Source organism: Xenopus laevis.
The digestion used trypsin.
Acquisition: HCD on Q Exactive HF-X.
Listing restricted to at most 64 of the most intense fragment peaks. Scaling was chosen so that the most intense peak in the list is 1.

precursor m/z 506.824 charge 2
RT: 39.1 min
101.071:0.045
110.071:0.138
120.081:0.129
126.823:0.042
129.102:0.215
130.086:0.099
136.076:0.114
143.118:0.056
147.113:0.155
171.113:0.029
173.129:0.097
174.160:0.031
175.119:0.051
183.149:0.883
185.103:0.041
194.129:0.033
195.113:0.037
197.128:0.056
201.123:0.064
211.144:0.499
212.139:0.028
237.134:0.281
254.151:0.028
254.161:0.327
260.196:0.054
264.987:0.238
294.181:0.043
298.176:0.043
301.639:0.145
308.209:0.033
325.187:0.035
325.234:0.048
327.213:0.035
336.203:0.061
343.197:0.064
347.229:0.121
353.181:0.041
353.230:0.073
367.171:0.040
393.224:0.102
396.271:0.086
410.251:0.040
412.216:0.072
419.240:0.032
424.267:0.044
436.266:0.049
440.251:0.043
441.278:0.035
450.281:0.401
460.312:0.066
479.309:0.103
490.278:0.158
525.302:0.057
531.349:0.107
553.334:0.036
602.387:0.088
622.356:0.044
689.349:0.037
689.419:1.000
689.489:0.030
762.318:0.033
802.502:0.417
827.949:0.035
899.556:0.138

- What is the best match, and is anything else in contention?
  LPISAALSLK
Probability: 99%

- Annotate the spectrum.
  147.113 = y1+ +K; 260.196 = y2+ +L; 347.229 = y3+ +S; 460.312 = y4+ +L; 531.349 = y5+ +A; 602.387 = y6+ +A; 689.419 = y7+ +S; 802.502 = y8+ +I; 899.556 = y9+ +P; 450.281 = y9++; 211.144 = b2+ +LP; 553.334 = b6+; 129.102 = y1-H2O+; 130.086 = y1-NH3+; 441.278 = y9-H2O++; 183.149 = a2+; 173.129 = IS-CO internal; 201.123 = IS internal; 298.176 = PIS internal; 343.197 = ISAA internal; 440.251 = PISAA internal